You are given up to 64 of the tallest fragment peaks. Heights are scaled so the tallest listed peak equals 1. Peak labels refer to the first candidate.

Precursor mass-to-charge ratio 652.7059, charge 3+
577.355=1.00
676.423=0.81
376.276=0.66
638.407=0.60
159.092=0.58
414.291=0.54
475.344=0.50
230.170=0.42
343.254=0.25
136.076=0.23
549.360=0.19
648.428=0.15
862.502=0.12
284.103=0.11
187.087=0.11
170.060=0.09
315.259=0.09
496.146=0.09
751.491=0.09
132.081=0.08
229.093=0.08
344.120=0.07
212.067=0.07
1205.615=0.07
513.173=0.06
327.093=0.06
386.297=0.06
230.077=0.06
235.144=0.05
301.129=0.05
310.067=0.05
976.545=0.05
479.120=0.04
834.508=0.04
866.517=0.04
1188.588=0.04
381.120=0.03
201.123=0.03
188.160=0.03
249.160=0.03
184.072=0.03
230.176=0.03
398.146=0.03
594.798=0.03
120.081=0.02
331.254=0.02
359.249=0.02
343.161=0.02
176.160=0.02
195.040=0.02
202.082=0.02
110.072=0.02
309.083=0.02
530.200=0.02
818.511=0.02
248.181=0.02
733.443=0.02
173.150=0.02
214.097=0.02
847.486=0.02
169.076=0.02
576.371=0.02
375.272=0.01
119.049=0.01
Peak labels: y1 +K[+229.1629] at 376.276 | y2 +V at 475.344 | y3 +Y at 638.407 | y4 +I at 751.491 | y5 +D at 866.517 | b1 +[+229.1629]-L at 343.254 | b2 +A at 414.291 | b3 +Y at 577.355 | b4 +V at 676.423 | b5 +W at 862.502 | b6 +N at 976.545 | b8 +ND at 1205.615 | y1-NH3 at 359.249 | b8-NH3 at 1188.588 | a1 at 315.259 | a2 at 386.297 | a3 at 549.360 | a4 at 648.428 | a5 at 834.508 | internal ND-CO at 202.082 | internal NN at 229.093 | internal ND at 230.077 | internal WN at 301.129 | internal NDI at 343.161 | internal NND at 344.120 | internal WNND at 530.200 | imm. Y at 136.076 | imm. W at 159.092 | tag ion at 230.170
Interpretation: [+229.1629]-LAYVWNNDIYVK[+229.1629]
Est. probability: 99%
Modifications: a TMT 6/10/11-plex tag on the N-terminus and a TMT 6/10/11-plex tag on K12
Molecular formula: C88[13C]8H144N18[15N]2O23
Mass error: +1.9 ppm
Share of listed intensity explained: 83%
Bond coverage: 11 of 11
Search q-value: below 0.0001
Protein match: Dipeptidyl peptidase 4 (DPP4, P27487)
Protein positions: 164-175
Species: Homo sapiens
Precursor neutral mass: 1955.096 Da
Order not shown by the fragments: none

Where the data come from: This one is from Homo sapiens. Experimental condition: run type: fraction series; material: cells; fraction: 7. The protein sample was treated with trypsin for digestion. MS instrument: Q Exactive HF | fragmentation: HCD.